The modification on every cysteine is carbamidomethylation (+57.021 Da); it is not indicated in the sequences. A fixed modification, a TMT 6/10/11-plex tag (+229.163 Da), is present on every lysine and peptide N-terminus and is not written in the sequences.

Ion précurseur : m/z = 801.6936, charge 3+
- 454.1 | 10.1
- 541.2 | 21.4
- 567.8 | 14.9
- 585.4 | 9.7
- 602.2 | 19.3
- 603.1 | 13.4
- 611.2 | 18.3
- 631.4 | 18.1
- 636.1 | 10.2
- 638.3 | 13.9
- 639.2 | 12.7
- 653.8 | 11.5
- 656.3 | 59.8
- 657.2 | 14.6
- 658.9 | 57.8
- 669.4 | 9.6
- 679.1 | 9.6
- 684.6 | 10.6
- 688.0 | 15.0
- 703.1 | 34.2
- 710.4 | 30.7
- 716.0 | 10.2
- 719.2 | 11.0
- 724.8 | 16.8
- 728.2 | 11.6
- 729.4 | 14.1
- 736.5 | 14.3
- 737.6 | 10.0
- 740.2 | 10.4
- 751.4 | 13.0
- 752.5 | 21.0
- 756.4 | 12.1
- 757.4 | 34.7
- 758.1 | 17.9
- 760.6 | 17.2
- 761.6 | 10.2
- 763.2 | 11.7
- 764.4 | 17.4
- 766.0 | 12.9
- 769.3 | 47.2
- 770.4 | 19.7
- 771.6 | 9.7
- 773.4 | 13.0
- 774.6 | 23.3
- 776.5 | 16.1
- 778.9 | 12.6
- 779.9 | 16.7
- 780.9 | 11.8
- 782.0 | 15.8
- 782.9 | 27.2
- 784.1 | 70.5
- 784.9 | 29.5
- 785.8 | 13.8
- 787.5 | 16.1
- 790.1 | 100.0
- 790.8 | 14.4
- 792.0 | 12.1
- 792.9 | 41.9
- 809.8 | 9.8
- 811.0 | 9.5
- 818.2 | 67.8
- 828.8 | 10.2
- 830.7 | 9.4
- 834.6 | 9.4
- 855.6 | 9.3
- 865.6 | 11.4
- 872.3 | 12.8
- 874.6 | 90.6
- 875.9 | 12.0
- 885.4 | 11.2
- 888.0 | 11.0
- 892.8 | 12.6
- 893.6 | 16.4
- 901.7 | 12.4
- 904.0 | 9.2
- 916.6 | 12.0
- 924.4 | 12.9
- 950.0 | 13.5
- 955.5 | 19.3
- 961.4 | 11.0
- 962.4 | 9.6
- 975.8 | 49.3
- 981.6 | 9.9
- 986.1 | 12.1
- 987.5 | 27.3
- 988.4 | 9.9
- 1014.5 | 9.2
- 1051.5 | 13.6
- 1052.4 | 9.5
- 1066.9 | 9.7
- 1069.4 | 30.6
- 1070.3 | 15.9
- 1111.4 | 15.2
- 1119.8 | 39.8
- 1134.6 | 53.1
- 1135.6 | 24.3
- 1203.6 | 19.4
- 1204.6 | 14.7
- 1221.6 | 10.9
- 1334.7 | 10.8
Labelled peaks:
454.1: y4
541.2: y5 +S
656.3: y6 +D
769.3: y7 +L
1069.4: y10 +NDA
585.4: b3 +LLE
757.4: b5 +DG
987.5: b7 +DD
1134.6: b8 +F
1221.6: b9 +S
1334.7: b10 +L
818.2: b13++ +NDA
874.6: b14++ +L
975.8: b16++ +DS
1119.8: b19++ +SNS
1203.6: b9-H2O
658.9: b10-H2O++
657.2: y6 isotope
770.4: y7 isotope
988.4: b7 isotope
1070.3: y10 isotope
1135.6: b8 isotope
1204.6: b9-H2O isotope
Best candidate: LLEDGDDFSLNDALDSSNSM[+15.9949] (secure)
Calculated monoisotopic mass: 2402.0634 Da | Backbone bonds with an ion: 11 of 19 | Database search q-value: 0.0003 | Protein match: Keratin, type I cytoskeletal 18 (Krt18, Q5BJY9) | Measured neutral mass: 2402.059 Da

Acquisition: Organism of origin: Rattus norvegicus. Recorded for this sample: strain: Han Wistar (RjHan:WI); time: 12 weeks on diet; diet: CDAA and CSAA animals mixed in one TMT plex. Proteolysis was carried out with trypsin. Recorded with CID fragmentation (instrument: Orbitrap Fusion Lumos). The fragment scans are low resolution (about ±0.5 m/z).